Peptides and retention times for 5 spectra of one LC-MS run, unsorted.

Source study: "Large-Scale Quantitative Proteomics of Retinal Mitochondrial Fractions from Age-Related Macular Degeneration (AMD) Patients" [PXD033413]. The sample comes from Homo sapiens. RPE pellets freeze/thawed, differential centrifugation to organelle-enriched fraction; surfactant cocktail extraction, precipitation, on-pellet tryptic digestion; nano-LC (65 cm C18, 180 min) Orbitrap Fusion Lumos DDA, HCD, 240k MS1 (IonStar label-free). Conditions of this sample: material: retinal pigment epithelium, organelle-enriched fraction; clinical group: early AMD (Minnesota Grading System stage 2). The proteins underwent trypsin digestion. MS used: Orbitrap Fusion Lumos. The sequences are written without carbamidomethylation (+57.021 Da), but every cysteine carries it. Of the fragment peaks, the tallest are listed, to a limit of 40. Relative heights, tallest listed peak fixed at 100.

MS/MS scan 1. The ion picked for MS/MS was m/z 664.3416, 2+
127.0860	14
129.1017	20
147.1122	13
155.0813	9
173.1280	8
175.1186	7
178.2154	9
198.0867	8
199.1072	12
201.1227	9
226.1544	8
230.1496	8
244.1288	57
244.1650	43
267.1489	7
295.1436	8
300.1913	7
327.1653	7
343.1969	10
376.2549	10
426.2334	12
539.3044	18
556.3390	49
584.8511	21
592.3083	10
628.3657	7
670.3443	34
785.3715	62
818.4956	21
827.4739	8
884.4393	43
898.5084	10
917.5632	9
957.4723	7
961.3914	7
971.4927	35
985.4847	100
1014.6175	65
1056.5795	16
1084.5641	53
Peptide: SGVVTVDMGGHIR
ID confidence: almost certain
Ion assignments:
mz,ion
173.1280,internal-VT-CO
175.1186,y1
201.1227,internal-VT
244.1288,b3
300.1913,internal-VVT
327.1653,y6-NH3²⁺
343.1969,b4
426.2334,b5-H2O
539.3044,y5
670.3443,y6
785.3715,y7
884.4393,y8
985.4847,y9
1084.5641,y10
Recorded at 43.8 min

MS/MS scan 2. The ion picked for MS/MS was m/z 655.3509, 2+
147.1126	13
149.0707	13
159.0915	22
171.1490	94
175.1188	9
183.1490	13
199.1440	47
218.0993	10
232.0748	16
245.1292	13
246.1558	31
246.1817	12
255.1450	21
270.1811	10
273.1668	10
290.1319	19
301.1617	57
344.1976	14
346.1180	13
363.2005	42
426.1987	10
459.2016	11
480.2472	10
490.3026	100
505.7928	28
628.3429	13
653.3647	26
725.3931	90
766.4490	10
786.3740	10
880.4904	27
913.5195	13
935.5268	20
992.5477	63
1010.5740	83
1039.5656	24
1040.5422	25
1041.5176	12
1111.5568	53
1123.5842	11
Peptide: VVACNLYPFVK
ID confidence: almost certain
Ion assignments:
mz,ion
147.1126,y1
171.1490,a2
199.1440,b2
246.1817,y2
270.1811,b3
344.1976,internal-PFV
346.1180,internal-ACN
459.2016,internal-ACNL
490.3026,y4
653.3647,y5
766.4490,y6
880.4904,y7
1111.5568,y9
Recorded at 83.8 min

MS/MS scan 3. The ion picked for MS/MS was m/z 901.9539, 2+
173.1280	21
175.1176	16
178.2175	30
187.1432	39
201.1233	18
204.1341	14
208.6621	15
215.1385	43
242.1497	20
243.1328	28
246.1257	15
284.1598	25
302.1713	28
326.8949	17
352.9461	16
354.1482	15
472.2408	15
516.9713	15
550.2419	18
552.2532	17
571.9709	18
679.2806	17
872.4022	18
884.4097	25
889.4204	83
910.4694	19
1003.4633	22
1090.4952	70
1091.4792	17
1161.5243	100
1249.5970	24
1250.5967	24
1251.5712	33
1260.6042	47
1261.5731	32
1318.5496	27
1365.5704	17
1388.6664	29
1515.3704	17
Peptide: TLSLQVASNPIECSQR
ID confidence: almost certain
Ion assignments:
mz,ion
173.1280,internal-LS-CO
175.1176,y1
187.1432,a2
201.1233,internal-LS
215.1385,b2
242.1497,internal-LQ
243.1328,internal-IE
284.1598,b3-H2O
302.1713,b3
550.2419,y4
679.2806,y5
872.4022,y7-NH3
889.4204,y7
1003.4633,y8
1090.4952,y9
1161.5243,y10
1260.6042,y11
1388.6664,y12
Recorded at 75.5 min

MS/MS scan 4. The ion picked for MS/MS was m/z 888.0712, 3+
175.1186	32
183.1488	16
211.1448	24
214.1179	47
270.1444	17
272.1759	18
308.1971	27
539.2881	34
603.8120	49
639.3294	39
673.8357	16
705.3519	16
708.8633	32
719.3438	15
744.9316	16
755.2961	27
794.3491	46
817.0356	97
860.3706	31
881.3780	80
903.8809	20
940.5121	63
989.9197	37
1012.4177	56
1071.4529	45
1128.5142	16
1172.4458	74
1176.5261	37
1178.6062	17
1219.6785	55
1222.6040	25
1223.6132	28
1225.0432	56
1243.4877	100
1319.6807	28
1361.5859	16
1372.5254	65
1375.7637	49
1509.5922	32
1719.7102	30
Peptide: VNPPLYTASPLHEACMSGSSECVR
ID confidence: almost certain
Ion assignments:
mz,ion
175.1186,y1
183.1488,internal-PL-CO
211.1448,internal-PL
214.1179,b2
308.1971,internal-PPL
755.2961,y13²⁺
794.3491,y7
817.0356,y22³⁺
860.3706,y15²⁺
881.3780,y8
903.8809,y16²⁺
989.9197,y18²⁺
1012.4177,y9
1071.4529,y19²⁺
1172.4458,y10
1176.5261,y21²⁺
1225.0432,y22²⁺
1243.4877,y11
1372.5254,y12
1509.5922,y13
1719.7102,y15
Recorded at 68.8 min

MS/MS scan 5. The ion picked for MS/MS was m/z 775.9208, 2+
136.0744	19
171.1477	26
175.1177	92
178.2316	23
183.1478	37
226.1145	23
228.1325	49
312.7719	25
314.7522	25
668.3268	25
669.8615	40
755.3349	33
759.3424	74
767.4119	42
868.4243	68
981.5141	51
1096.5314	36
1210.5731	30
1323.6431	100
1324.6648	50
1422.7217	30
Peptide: KVLNDIISTMFNR
ID confidence: almost certain
Ion assignments:
mz,ion
175.1177,y1
228.1325,internal-LN
755.3349,y6
868.4243,y7
981.5141,y8
1096.5314,y9
1210.5731,y10
1323.6431,y11
1422.7217,y12
Recorded at 107.8 min